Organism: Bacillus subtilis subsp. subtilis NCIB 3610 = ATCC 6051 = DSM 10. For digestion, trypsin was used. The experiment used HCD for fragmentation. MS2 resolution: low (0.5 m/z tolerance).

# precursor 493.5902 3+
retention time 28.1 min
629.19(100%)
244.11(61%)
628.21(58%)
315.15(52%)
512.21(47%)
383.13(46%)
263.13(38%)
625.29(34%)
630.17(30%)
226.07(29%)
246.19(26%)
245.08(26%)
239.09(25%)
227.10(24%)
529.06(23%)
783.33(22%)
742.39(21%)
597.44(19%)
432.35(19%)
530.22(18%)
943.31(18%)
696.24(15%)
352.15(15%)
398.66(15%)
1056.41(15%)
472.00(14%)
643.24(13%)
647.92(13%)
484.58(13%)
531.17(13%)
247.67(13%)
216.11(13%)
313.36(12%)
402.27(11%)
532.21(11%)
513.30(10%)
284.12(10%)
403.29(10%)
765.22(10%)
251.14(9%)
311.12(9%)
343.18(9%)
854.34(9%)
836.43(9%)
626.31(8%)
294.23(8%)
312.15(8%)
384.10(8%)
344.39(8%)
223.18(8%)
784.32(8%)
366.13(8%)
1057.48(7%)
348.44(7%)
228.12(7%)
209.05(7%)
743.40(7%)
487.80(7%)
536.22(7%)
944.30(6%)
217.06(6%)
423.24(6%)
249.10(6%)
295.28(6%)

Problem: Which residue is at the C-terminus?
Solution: It is arginine (R).

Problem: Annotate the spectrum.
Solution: 246.19 [y2 +AR], 383.13 [y3 +H], 512.21 [y4 +E], 625.29 [y5 +L], 943.31 [y8 +C[Carbamidomethyl]SA], 315.15 [y8^3], 1056.41 [y9 +L], 597.44 [y10^2 +H], 647.92 [y11^2 +T], 423.24 [b4], 536.22 [b5 +L], 854.34 [b8 +C[Carbamidomethyl]SA], 366.13 [y3-17], 696.24 [b6 or y6], 783.33 [y7 or b7], 487.80 [p-18^3], 384.10 [y3+i], 513.30 [y4+i], 626.31 [y5+i], 944.30 [y8+i], 1057.48 [y9+i]

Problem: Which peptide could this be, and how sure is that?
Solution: ALTHLC[Carbamidomethyl]SALEHAR
Confidence: very strong

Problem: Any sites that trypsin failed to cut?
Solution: No site was missed.

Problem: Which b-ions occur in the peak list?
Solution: b4, b5 and b8.

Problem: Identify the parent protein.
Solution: Response regulator aspartate phosphatase J (rapJ, O34327), residues 199 to 211.